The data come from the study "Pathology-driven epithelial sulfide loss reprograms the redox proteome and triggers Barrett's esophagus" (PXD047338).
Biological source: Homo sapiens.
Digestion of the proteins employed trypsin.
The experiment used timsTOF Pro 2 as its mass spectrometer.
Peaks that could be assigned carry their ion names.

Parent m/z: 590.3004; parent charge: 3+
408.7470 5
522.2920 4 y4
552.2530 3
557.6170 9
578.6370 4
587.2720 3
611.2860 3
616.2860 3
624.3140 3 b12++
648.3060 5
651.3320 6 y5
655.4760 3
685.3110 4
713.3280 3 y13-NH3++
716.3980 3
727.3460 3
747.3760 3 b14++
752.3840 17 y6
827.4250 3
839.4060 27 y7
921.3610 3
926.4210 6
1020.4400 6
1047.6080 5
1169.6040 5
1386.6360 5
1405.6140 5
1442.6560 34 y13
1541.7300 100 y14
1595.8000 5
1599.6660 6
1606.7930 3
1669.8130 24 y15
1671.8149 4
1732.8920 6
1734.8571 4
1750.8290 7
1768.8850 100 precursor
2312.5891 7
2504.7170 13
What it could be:
1) VKVGKEDSSSTEFVEK (prob. 99%)
Modifications: none
Formula: C76H125N19O29
Bond coverage: 8 of 15
Precursor neutral mass: 1767.879 Da